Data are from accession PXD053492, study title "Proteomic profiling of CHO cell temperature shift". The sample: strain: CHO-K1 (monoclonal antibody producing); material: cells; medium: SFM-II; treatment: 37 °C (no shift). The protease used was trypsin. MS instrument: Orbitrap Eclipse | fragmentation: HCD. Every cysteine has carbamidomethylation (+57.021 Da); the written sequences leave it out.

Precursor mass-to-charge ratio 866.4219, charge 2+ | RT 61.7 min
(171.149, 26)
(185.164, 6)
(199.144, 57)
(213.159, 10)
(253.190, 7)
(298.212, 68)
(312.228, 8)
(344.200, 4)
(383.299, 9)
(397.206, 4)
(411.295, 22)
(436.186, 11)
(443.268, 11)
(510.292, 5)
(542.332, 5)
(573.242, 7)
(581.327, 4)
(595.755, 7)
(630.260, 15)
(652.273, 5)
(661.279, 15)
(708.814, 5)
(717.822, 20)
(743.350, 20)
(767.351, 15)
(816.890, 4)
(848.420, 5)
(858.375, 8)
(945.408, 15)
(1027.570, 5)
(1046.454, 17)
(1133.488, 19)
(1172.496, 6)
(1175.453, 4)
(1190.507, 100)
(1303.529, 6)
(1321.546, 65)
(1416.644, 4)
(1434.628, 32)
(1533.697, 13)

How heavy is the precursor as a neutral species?
The m/z less the proton mass (1.00728), all multiplied by 2, is 1730.829 Da.

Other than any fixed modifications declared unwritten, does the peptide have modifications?
None.

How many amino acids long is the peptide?
Length: 16 residues.

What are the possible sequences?
- VVVLMGSTSDLGHCEK, probability 0.99

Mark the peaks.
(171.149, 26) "a2"
(185.164, 6) "VL-CO internal"
(199.144, 57) "b2"
(213.159, 10) "VL internal"
(253.190, 7) "n/a"
(298.212, 68) "b3"
(312.228, 8) "VVL internal"
(344.200, 4) "VLM internal"
(383.299, 9) "a4"
(397.206, 4) "n/a"
(411.295, 22) "b4"
(436.186, 11) "y3"
(443.268, 11) "VVLM internal"
(510.292, 5) "n/a"
(542.332, 5) "b5"
(573.242, 7) "y4"
(581.327, 4) "n/a"
(595.755, 7) "y11^2+"
(630.260, 15) "y5"
(652.273, 5) "y12-H2O^2+"
(661.279, 15) "y12^2+"
(708.814, 5) "y13-H2O^2+"
(717.822, 20) "y13^2+"
(743.350, 20) "y6"
(767.351, 15) "y14^2+"
(816.890, 4) "y15^2+"
(848.420, 5) "n/a"
(858.375, 8) "y7"
(945.408, 15) "y8"
(1027.570, 5) "n/a"
(1046.454, 17) "y9"
(1133.488, 19) "y10"
(1172.496, 6) "y11-H2O"
(1175.453, 4) "n/a"
(1190.507, 100) "y11"
(1303.529, 6) "y12-H2O"
(1321.546, 65) "y12"
(1416.644, 4) "n/a"
(1434.628, 32) "y13"
(1533.697, 13) "y14"

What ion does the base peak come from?
mz=1190.507; ion=y11; description=the last 11 residues (GSTSDLGHCEK), charge 1+

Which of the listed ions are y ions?
y3, y4, y5, y6, y7, y8, y9, y10, y11, y12, y13, y14 and y15.

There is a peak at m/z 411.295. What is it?
The signal at m/z 411.295 corresponds to b4, namely the first 4 residues (VVVL), charge 1+.